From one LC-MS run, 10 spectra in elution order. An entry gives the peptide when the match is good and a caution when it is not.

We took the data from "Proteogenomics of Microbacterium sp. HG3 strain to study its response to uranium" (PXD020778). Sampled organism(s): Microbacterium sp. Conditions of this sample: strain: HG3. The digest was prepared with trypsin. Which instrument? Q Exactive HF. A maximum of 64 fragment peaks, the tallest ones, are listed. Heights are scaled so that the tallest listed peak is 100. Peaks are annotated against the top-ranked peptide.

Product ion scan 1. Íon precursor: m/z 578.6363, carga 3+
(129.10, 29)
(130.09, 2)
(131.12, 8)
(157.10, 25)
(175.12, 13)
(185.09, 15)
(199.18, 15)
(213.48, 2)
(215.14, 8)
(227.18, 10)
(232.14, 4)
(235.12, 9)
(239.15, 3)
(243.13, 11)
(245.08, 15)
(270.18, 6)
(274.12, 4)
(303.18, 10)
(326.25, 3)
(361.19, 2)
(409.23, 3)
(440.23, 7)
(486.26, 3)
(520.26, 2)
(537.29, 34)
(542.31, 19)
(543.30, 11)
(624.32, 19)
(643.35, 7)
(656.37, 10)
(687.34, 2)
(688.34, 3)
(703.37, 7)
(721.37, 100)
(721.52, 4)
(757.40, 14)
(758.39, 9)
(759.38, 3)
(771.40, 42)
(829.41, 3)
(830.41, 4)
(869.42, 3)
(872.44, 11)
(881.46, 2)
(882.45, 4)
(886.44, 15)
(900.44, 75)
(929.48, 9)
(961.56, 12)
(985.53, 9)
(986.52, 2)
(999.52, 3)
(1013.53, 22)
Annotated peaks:
721.37 y_7
900.44 b_8
771.40 b_7
537.29 y_5
157.10 internal PS-CO
1013.53 b_9
624.32 y_6
185.09 internal PS
245.08 internal DE
175.12 y_1
872.44 a_8
243.13 internal EL
303.18 y_3
656.37 b_6
985.53 a_9
235.12 internal PH
215.14 internal EL-CO
703.37 y_7-H2O
440.23 y_4
232.14 y_2
486.26 b_4
239.15 b_2-NH3
361.19 y_7++
520.26 y_5-NH3
Interpretation: VRTEGIDELPSPHAGR
Assignment confidence: 0.99
Modified residues: none
Elemental formula: C73H120N24O25
Bonds covered: 11 of 15
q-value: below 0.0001

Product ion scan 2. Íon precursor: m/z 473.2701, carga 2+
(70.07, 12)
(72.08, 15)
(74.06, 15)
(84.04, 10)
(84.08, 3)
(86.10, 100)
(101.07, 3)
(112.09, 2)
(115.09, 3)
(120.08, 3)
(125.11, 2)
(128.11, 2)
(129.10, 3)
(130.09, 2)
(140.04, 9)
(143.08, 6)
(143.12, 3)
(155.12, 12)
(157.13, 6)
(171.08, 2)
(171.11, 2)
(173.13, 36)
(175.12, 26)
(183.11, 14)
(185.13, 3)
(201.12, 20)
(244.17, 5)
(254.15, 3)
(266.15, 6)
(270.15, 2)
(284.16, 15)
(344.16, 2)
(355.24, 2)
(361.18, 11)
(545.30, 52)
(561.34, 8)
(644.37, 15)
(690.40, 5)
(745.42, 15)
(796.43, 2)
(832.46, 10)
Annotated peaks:
86.10 immonium L/I
545.30 y_5
173.13 a_2
175.12 y_1
201.12 b_2
284.16 b_3-H2O
72.08 immonium V
74.06 immonium T
644.37 y_6
745.42 y_7
183.11 b_2-H2O
361.18 y_3
832.46 y_8
157.13 internal AI-CO
185.13 internal AI
143.12 internal VA-CO
344.16 y_3-NH3
171.11 internal VA
112.09 immonium R-NH3
Interpretation: LSTVAIADR
Assignment confidence: 0.99
Modified residues: none
Elemental formula: C40H72N12O14
Bonds covered: 6 of 8
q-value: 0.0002

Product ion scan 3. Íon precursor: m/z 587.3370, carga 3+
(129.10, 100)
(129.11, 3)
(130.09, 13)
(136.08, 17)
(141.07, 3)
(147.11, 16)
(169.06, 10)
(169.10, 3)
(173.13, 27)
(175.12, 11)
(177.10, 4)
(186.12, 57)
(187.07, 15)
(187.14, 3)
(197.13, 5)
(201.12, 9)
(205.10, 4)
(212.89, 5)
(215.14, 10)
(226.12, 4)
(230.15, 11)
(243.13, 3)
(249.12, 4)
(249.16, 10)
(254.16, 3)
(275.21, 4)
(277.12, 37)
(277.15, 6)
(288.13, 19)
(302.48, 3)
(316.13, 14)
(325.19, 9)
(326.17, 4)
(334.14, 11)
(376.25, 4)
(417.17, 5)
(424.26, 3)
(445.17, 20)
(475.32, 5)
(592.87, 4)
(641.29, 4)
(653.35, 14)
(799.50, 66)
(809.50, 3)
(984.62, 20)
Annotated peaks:
129.10 y_1-H2O
799.50 y_7
984.62 y_9
445.17 b_4-H2O
147.11 y_1
187.07 b_2
316.13 b_3-H2O
130.09 y_1-NH3
334.14 b_3
169.06 b_2-H2O
325.19 internal PQV
475.32 y_4
376.25 y_3
592.87 y_11++
275.21 y_2
424.26 internal PQVV
Interpretation: EGFELTVGKPQVVTKK
Assignment confidence: 0.99
Modified residues: none
Elemental formula: C80H134N20O24
Bonds covered: 9 of 15
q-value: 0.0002

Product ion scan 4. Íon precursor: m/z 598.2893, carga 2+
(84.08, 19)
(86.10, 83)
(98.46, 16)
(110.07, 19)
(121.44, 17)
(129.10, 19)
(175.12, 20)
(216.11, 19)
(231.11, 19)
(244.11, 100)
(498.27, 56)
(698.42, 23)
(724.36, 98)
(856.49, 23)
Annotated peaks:
244.11 b_2
724.36 y_6
498.27 y_4
175.12 y_1
216.11 a_2
Interpretation: GWVEPEPPER
Assignment confidence: 0.90
Modified residues: none
Elemental formula: C54H78N14O17
Bonds covered: 4 of 9
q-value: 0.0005

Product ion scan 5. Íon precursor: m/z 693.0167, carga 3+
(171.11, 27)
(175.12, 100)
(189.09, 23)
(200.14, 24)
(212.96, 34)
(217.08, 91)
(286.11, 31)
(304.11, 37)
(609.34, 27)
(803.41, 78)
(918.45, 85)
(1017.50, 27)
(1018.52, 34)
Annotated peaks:
175.12 y_1
217.08 b_2
918.45 y_8
803.41 y_7
304.11 b_3
286.11 b_3-H2O
1017.50 y_9
609.34 y_5
200.14 internal AK
189.09 a_2
Interpretation: TDSAKPTLM(ox)VVDGHSLAYR
Assignment confidence: 0.90
Modified residues: oxidation on M9
Elemental formula: C89H145N25O30S
Bonds covered: 7 of 18
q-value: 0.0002

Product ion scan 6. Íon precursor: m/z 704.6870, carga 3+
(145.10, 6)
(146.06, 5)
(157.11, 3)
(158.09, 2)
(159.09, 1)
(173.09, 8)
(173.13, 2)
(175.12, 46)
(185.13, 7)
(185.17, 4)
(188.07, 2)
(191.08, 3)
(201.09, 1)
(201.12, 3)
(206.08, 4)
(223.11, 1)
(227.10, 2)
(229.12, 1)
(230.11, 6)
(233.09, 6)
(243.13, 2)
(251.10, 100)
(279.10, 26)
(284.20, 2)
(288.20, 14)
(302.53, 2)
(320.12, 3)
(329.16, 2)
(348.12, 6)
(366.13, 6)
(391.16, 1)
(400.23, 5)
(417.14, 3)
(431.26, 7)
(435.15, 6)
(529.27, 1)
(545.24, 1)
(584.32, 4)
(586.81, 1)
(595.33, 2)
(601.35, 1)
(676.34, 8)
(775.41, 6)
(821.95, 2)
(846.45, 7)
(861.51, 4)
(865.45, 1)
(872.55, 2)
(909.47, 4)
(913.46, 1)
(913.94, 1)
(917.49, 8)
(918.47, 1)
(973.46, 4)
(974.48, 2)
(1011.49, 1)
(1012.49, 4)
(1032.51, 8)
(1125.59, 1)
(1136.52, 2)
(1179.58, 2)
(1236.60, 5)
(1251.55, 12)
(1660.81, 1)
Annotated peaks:
251.10 a_2
175.12 y_1
279.10 b_2
1251.55 b_11
917.49 y_16++
431.26 y_7++
435.15 b_4-H2O
348.12 b_3-H2O
366.13 b_3
584.32 y_5-NH3
861.51 y_7
201.12 internal SL
157.11 y_1-H2O
595.33 y_10++
158.09 y_1-NH3
243.13 internal LE
173.13 internal SL-CO
821.95 y_14-NH3++
329.16 internal DRG
1136.52 b_10
229.12 internal ID
601.35 y_5
865.45 y_15-NH3++
586.81 y_10-NH3++
Interpretation: DYSSLEIDRGDLFGNVRR
Assignment confidence: 0.90
Modified residues: none
Elemental formula: C90H142N28O31
Bonds covered: 7 of 17
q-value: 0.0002
Probably mixed in: TAGFDAAVFEGPAR (2+), giving b_2 173.09, b_3 230.11, y_4 400.23, y_5 529.27, y_6 676.34, y_7 775.41, y_8 846.45, y_10 1032.51, y_11 1179.58, y_12 1236.60

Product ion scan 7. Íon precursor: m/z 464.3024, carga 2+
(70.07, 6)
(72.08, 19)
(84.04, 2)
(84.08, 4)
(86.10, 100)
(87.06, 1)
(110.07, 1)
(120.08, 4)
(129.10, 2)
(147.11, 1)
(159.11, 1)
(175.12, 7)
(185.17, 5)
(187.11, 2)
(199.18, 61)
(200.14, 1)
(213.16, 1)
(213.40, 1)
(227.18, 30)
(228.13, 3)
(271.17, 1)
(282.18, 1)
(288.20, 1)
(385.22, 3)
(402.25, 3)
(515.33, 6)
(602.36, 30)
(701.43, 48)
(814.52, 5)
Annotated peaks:
86.10 immonium L/I
199.18 a_2
701.43 y_6
227.18 b_2
602.36 y_5
72.08 immonium V
175.12 y_1
515.33 y_4
814.52 y_7
185.17 internal LV-CO
402.25 y_3
228.13 internal LN
385.22 y_3-NH3
187.11 internal VS
200.14 internal LN-CO
159.11 internal VS-CO
288.20 y_2
87.06 immonium N
213.16 internal LV
271.17 y_2-NH3
Interpretation: LLVSLNIR
Assignment confidence: 0.99
Modified residues: none
Elemental formula: C42H78N12O11
Bonds covered: 7 of 7
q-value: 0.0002

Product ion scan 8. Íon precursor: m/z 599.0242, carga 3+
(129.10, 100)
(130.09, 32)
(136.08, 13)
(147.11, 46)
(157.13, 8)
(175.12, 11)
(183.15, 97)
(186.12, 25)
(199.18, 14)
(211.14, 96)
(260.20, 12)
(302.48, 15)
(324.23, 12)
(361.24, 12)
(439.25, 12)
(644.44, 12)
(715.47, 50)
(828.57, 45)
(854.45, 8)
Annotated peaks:
129.10 y_1-H2O
183.15 a_2
211.14 b_2
715.47 y_7
147.11 y_1
828.57 y_8
130.09 y_1-NH3
186.12 internal GK
361.24 y_3
324.23 b_3
260.20 y_2
439.25 internal PLID
644.44 y_6
Interpretation: LPLIDDDGKLAGLITIK
Assignment confidence: 0.45
Competing matches: LPLVDDEGKLAGLITIK (0.45)
More than one sequence is compatible with the scan.

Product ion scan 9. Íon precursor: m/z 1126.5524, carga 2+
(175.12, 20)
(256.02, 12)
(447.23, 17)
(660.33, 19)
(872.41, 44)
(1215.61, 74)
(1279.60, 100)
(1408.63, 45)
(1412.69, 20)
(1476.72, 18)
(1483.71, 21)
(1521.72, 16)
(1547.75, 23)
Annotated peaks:
1279.60 y_10
1408.63 y_11
872.41 y_7
175.12 y_1
660.33 y_5
1521.72 y_12
Interpretation: GMVTTLQLEPFYPDLQDER
Assignment confidence: 0.90
Modified residues: none
Elemental formula: C100H154N24O33S
Bonds covered: 6 of 18
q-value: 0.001

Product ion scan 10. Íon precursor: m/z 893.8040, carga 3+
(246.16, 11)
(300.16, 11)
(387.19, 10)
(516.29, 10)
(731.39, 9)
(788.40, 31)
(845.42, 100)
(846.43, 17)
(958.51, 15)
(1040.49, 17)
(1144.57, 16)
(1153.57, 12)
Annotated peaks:
845.42 y_9
788.40 y_8
1040.49 b_11
1144.57 y_12
958.51 y_10
1153.57 b_12
246.16 y_2
300.16 internal IDA
516.29 y_5
387.19 b_4
731.39 y_7
Interpretation: TGIDPGAVDDVILGVIDAIGGQSGNVAR
Assignment confidence: 0.90
Modified residues: none
Elemental formula: C114H191N33O41
Bonds covered: 10 of 27
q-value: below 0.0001